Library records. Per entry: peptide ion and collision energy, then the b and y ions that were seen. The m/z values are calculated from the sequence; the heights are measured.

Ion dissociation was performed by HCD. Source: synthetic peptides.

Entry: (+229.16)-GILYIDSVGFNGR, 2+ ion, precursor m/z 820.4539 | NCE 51
(175.119 230) "y1"
(232.140 90) "y2"
(287.192 999) "b1"
(346.183 50) "y3"
(400.276 649) "b2"
(493.252 20) "y4"
(513.360 519) "b3"
(550.273 40) "y5"
(649.342 10) "y6"
(676.423 240) "b4"
(736.374 90) "y7"
(789.507 30) "b5"
(904.534 90) "b6"

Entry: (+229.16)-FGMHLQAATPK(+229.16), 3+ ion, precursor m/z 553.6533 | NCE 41
(237.168 60) "y2²⁺"
(351.683 509) "b4²⁺"
(376.276 250) "y1"
(377.239 40) "b1"
(408.225 110) "b5²⁺"
(434.260 270) "b2"
(472.255 170) "b6²⁺"
(473.328 809) "y2"
(507.773 50) "b7²⁺"
(565.301 999) "b3"
(574.376 110) "y3"
(645.413 100) "y4"
(702.359 380) "b4"
(716.450 100) "y5"
(815.444 70) "b5"
(844.509 30) "y6"
(943.502 10) "b6"

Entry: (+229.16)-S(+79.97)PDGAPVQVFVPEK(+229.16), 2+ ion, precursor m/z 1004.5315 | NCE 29
(376.276 330) "y1"
(397.169 390) "b1"
(505.318 30) "y2"
(602.371 999) "y3"
(609.248 350) "b3"
(666.270 70) "b4"
(701.440 130) "y4"
(737.307 320) "b5"
(806.451 30) "y13²⁺"
(848.508 160) "y5"
(947.576 90) "y6"
(1061.487 40) "b8"
(1075.635 40) "y7"
(1160.555 40) "b9"
(1271.756 220) "y9"
(1307.623 50) "b10"
(1399.815 150) "y11"
(1406.692 150) "b11"
(1611.894 90) "y13"

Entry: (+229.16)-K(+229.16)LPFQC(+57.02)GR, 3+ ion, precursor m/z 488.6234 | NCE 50
(175.119 699) "y1"
(232.140 240) "y2"
(294.218 999) "b1²⁺"
(350.760 849) "b2²⁺"
(392.171 220) "y3"
(399.286 90) "b3²⁺"
(472.820 80) "b4²⁺"
(520.230 130) "y4"
(587.428 210) "b1"
(667.298 190) "y5"
(700.512 40) "b2"
(764.351 350) "y6"
(877.435 60) "y7"

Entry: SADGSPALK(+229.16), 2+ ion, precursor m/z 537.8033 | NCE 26
(159.076 50) "b2"
(274.103 50) "b3"
(329.228 559) "y4²⁺"
(331.125 30) "b4"
(372.744 40) "y5²⁺"
(376.276 140) "y1"
(418.157 200) "b5"
(458.769 30) "y7²⁺"
(489.360 110) "y2"
(560.397 50) "y3"
(657.450 999) "y4"
(699.331 20) "b8"
(744.482 40) "y5"
(801.503 40) "y6"
(916.530 30) "y7"

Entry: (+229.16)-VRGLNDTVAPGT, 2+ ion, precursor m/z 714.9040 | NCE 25
(274.140 889) "y3"
(345.177 220) "y4"
(442.761 200) "b6²⁺"
(485.340 10) "b2"
(493.285 40) "b7²⁺"
(542.819 170) "b8²⁺"
(545.293 30) "y6"
(578.338 999) "b9²⁺"
(626.864 100) "b10²⁺"
(655.375 150) "b11²⁺"
(884.515 80) "b6"
(985.563 30) "b7"
(1084.631 230) "b8"
(1155.668 979) "b9"

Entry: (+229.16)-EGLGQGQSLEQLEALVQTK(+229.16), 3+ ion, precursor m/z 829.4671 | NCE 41
(359.213 130) "b1"
(376.276 999) "y1"
(416.234 160) "b2"
(477.323 749) "y2"
(529.318 470) "b3"
(586.340 270) "b4"
(605.382 729) "y3"
(704.450 559) "y4"
(714.398 629) "b5"
(771.420 310) "b6"
(817.534 180) "y5"
(888.572 150) "y6"
(899.478 539) "b7"
(986.510 460) "b8"
(1017.614 110) "y7"
(1099.594 250) "b9"
(1130.698 30) "y8"
(1228.637 310) "b10"
(1356.696 130) "b11"